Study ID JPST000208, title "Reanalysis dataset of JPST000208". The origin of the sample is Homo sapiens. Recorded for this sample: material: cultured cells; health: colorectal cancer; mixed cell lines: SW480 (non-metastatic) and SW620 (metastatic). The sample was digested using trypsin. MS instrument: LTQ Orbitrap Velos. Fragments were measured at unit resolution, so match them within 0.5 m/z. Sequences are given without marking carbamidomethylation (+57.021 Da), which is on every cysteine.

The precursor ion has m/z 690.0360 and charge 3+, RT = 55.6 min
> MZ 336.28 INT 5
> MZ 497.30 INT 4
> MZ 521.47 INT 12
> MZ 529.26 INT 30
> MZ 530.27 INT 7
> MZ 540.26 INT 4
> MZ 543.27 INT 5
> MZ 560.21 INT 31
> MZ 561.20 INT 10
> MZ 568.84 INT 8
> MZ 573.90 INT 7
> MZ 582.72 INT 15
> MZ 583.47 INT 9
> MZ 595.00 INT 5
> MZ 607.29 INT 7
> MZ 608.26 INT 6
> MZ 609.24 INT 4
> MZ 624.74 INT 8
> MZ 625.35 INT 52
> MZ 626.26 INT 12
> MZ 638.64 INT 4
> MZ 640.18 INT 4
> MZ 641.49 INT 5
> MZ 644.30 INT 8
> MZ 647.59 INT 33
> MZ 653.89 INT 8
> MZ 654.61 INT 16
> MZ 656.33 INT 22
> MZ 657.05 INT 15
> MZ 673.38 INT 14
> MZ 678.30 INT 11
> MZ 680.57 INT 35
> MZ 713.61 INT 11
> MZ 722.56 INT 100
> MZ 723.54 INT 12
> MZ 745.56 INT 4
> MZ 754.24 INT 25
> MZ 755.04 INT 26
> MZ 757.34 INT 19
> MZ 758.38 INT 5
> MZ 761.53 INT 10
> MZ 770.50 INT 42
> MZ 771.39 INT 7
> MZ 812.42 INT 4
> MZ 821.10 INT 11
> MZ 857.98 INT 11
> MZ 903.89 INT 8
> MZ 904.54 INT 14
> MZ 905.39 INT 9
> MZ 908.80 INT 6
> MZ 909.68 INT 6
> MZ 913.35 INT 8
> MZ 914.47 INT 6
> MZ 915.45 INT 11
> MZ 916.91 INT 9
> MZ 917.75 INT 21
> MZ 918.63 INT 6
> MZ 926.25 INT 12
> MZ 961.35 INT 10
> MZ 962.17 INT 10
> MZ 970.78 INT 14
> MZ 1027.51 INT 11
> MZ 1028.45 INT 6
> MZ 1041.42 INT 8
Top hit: KPQGVDPASFHFLDTPIAK 0.99
Mods: none | Elemental formula: C96H146N24O27 | Monoisotopic mass: 2067.0789 Da | Intensity explained: 55% | Backbone bonds with an ion: 11 of 18 | Source protein: Protein naked cuticle homolog 1 (NKD1, Q969G9) | Location: 309-327 | Observed mass: 2067.086 Da | Stretches of unproven order: P2-Q3, G4-D6, P7-S9, P16-I17, A18-K19
Peak annotations: b_3-18 336.28, y_9^2 521.47, y_5 529.26, y_5 13C 530.27, b_11^2 582.72, y_10^2 595.00, b_6-18 607.29, b_6 625.35, b_6 13C 626.26, y_6 644.30, y_18^3 or b_12-18^2 647.59, b_12^2 656.33, y_13^2 722.56, y_7 757.34, y_7 13C 758.38, b_14-18^2 761.53, b_14^2 770.50, b_15^2 821.10, y_16^2 857.98, y_8 904.54, y_8 13C 905.39, b_17^2 926.25, b_18^2 or y_18-18^2 961.35, y_18^2 970.78, b_10 1027.51, b_10 13C 1028.45